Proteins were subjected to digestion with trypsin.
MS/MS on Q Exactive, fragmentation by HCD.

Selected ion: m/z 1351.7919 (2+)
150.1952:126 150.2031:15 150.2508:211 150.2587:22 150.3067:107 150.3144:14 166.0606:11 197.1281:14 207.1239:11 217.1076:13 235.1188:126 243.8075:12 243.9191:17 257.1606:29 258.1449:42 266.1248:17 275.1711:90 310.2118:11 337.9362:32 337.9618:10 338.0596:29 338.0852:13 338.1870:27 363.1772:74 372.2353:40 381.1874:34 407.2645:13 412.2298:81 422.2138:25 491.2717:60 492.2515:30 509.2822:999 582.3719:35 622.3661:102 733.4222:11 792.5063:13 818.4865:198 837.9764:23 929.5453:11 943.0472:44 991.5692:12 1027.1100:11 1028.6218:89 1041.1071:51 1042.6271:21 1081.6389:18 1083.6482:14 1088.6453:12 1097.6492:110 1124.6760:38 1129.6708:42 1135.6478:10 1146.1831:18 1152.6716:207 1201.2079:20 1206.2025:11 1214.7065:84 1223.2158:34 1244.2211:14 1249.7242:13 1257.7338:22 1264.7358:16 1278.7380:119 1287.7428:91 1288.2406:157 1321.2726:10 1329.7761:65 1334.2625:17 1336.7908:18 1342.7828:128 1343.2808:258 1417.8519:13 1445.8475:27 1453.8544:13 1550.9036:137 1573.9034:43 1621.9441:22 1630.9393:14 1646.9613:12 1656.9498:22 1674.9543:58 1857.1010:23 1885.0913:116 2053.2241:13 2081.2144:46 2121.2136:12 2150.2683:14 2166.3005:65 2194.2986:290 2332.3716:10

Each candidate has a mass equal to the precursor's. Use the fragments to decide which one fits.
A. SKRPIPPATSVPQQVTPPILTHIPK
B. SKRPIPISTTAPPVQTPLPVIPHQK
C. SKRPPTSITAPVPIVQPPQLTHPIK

SKRPIPISTTAPPVQTPLPVIPHQK, choice B. Matched ions (b and y): 5 for A, 33 for B and 5 for C.

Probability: 98%
Explained peaks: 509.2822 is y4 | 2194.2986 is b21 | 1343.2808 is prec-NH3²⁺ | 1152.6716 is b11 | 818.4865 is y7 | 1550.9036 is y14 | 1342.7828 is prec-H2O²⁺ | 235.1188 is internal-PH | 1278.7380 is b24²⁺ | 1885.0913 is b18 | 1097.6492 is b21²⁺ | 622.3661 is y5 | 275.1711 is y2 | 1028.6218 is y9 | 1214.7065 is b23²⁺ | 412.2298 is y3 | 363.1772 is internal-PHQ | 2166.3005 is a21 | 491.2717 is y4-H2O | 1674.9543 is b16 | 1041.1071 is b20²⁺ | 2081.2144 is b20 | 943.0472 is b18²⁺ | 1573.9034 is b15 | 258.1449 is y2-NH3 | 1129.6708 is y10 | 372.2353 is b3 | 1124.6760 is a11 | 582.3719 is b5 | 492.2515 is y4-NH3 | 257.1606 is y2-H2O | 1445.8475 is b14 | 837.9764 is b16²⁺ | 1857.1010 is a18 | 1621.9441 is y15 | 1656.9498 is b16-H2O | 1257.7338 is y11 | 1081.6389 is b10 | 1146.1831 is b22²⁺ | 266.1248 is internal-HQ | 1244.2211 is y23²⁺ | 197.1281 is internal-PV | 407.2645 is internal-PLPV | 1249.7242 is b12 | 2053.2241 is a20 | 1417.8519 is a14 | 1453.8544 is y13 | 792.5063 is b7 | 1088.6453 is b21-H2O²⁺ | 991.5692 is b19²⁺ | 1646.9613 is a16 | 2121.2136 is y20 | 310.2118 is internal-LPV | 1206.2025 is b23-NH3²⁺ | 207.1239 is internal-PH-CO | 1135.6478 is b11-NH3